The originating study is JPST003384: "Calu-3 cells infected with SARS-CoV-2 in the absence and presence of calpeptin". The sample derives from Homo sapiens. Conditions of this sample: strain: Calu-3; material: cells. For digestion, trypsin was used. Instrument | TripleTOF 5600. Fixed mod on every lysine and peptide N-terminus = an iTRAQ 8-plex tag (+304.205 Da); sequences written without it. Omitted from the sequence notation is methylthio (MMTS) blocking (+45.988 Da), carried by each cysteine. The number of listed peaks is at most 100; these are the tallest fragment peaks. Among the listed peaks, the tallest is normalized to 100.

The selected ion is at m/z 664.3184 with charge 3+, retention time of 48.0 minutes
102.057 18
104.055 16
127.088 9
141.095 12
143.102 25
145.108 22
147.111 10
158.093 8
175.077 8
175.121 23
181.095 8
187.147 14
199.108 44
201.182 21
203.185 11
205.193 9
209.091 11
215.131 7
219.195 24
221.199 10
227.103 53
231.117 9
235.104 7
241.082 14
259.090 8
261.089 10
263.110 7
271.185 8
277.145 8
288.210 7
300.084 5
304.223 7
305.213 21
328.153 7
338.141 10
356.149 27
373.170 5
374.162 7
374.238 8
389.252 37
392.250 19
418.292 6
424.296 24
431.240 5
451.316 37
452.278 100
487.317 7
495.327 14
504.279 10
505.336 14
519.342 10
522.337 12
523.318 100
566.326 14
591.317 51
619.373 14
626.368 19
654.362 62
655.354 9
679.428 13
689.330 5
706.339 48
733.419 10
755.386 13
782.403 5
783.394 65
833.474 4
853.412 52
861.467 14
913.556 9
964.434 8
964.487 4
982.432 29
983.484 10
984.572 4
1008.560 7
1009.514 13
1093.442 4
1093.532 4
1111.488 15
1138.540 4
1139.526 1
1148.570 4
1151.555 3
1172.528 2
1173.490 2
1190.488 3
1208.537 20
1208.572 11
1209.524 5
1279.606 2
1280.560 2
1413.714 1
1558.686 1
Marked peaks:
104.055  M immonium
158.093  y1-NH3
175.121  y1
199.108  int. EP-CO
209.091  int. EP-H2O
227.103  int. EP
261.089  int. ME
305.213  cleaved tag
389.252  y3
452.278  b1
495.327  a2
504.279  y4
523.318  b2
591.317  y5
626.368  a3
654.362  b3
706.339  y6
783.394  b4
853.412  y7
964.434  y8-H2O
982.432  y8
1009.514  b6
1111.488  y9
1138.540  b7
1208.537  y10
Top candidate: FAMEPEEFDSDTLR
ID confidence: high, 99%
Formula: C80[13C]7H131N20[15N]O30S
Error: +1.9 ppm
Share of listed intensity explained: 56%
Cleavages seen: 12 of 13
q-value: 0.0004
Source protein: Protein disulfide-isomerase A4 (PDIA4, P13667)
Species: Homo sapiens
Observed mass: 1989.933 Da
Order taken from the database: T12-L13